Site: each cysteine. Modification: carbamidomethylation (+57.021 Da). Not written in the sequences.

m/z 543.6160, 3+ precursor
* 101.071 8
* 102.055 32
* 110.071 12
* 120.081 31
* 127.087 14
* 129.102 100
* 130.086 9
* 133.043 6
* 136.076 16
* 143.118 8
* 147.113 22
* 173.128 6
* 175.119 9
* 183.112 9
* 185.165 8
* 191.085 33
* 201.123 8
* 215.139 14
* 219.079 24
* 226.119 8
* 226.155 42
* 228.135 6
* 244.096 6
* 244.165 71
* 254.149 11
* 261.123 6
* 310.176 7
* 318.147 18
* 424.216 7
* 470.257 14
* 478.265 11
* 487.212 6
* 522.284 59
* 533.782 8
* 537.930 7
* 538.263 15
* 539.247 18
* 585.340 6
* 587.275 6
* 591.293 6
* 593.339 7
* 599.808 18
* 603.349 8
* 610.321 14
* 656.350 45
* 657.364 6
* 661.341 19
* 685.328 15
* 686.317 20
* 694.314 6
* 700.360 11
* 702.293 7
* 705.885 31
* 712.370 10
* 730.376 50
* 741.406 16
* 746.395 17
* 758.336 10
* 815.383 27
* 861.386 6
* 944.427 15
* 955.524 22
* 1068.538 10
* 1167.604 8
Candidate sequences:
- M[+15.9949]AVLNEPKPYPEPK, probability 0.99
Mods: oxidation on M1
Formula: C74H117N17O22S
Theoretical neutral mass: 1627.8280 Da
Precursor error: -1.1 ppm
Explained intensity: 62%
Cleavages seen: 9 of 13
Neutral mass: 1627.826 Da
Residues the ladder does not order: N5-E6, P7-K8, P9-Y10, P11-E12
Fragment annotation: 102.055 [imm E], 129.102 [y1-H2O+], 130.086 [y1-NH3+], 136.076 [imm Y], 147.113 [y1+], 191.085 [a2+], 219.079 [b2+], 226.155 [y2-H2O+], 244.165 [y2+], 254.149 [b3-CH4SO+], 318.147 [b3+], 470.257 [y4+], 478.265 [y8++], 522.284 [precursor-CH4SO+++], 533.782 [y9-H2O++], 591.293 [y10-NH3++], 599.808 [y10++], 610.321 [b6-CH4SO+], 656.350 [y11++], 705.885 [y12++], 712.370 [y6-H2O+], 730.376 [y6+], 741.406 [y13++], 955.524 [y8+]
Looks chimeric with: IERVSDDEFNNYK (3+), giving 310.176 [y2+], 424.216 [y3+], 538.263 [y4+], 685.328 [y5+], 700.360 [b6+], 815.383 [b7+], 944.427 [b8+]

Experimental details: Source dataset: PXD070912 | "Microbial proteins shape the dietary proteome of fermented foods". Conditions of this sample: material: tempeh; extract: SDS lysate, S-Trap tryptic peptides. The proteins were cleaved with trypsin. Instrument: Orbitrap Exploris 480, HCD.